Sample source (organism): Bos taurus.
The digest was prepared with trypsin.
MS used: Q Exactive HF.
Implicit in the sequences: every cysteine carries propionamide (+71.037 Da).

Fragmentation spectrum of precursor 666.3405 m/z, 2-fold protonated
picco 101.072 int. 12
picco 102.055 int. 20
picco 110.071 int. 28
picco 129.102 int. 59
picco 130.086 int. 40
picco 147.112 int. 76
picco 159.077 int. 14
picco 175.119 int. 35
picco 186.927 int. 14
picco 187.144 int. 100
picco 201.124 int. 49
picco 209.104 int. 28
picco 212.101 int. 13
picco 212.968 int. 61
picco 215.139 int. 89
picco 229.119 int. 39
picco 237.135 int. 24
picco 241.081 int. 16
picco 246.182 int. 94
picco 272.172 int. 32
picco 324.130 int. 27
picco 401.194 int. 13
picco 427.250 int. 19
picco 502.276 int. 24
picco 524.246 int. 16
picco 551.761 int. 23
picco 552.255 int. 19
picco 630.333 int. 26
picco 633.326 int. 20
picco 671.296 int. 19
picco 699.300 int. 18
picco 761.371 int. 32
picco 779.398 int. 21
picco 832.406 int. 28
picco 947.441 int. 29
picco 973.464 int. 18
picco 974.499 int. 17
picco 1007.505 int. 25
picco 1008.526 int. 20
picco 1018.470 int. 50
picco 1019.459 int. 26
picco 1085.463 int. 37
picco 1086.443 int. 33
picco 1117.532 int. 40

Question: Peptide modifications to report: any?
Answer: No.

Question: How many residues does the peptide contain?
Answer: Length: 13 residues.

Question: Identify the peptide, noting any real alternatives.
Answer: TIVADAMQGQAAR (almost certain, 99%)

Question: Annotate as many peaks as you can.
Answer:
Imm-Q: 101.072
y1: 175.119
a2: 187.144
b2: 215.139
y5: 502.276
y6: 630.333
y7: 761.371
y8: 832.406
y9: 947.441
y10: 1018.470
y11: 1117.532

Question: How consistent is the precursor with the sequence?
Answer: The deviation from the calculated m/z of 666.3404 is +0.1 ppm.

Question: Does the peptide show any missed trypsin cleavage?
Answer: Zero.